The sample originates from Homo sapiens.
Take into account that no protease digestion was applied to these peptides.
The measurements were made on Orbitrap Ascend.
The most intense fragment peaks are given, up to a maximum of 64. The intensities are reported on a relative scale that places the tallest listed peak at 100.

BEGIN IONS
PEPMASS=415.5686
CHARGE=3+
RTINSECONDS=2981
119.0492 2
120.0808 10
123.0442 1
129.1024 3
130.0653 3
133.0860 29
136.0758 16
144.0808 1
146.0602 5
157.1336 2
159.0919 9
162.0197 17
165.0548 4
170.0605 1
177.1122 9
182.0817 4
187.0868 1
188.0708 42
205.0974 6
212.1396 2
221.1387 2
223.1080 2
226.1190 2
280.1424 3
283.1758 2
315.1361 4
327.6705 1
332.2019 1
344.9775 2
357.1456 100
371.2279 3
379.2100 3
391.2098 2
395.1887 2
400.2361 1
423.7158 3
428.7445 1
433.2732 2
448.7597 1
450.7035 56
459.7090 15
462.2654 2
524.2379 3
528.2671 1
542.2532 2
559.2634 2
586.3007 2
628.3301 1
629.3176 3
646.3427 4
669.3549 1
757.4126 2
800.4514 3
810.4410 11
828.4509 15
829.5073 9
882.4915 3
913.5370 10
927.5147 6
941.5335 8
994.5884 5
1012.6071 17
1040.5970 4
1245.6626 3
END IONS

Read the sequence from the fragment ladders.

Precursor neutral mass is 1243.684 Da (m/z 415.5686, charge state 3+).

For the b series, read from the N-terminus and start from a proton (1.007):
b(n) 391.2098: +390.2025 = residues left unassigned
b(n) 528.2671: +137.0573 = H
b(n) 629.3176: +101.0505 = T
b(n) 757.4126: +128.0950 = K
b(n) 828.4509: +71.0383 = A
b(n) 941.5335: +113.0826 = L/I
b(n) 1040.5970: +99.0635 = V
From the last b ion to the whole peptide (MH+, less water): 186.08 = W

That gives {390.2025}HTKALVW; these steps do not settle the rest. Mass does not tell L from I, so L stands for either.

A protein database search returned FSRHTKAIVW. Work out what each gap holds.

Gap 390.2025 -> FSR (390.202)
Peptide mass: 1243.683 Da (calculated).

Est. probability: 99%
Peak annotations: 120.0808: imm(F), 159.0919: imm(W), 187.0868: y1-H2O, 205.0974: y1, 379.2100: b6++, 391.2098: b3, 462.2654: b8-H2O++, 528.2671: b4, 629.3176: b5, 757.4126: b6, 800.4514: a7, 810.4410: b7-H2O, 828.4509: b7, 913.5370: a8, 941.5335: b8, 1012.6071: a9, 1040.5970: b9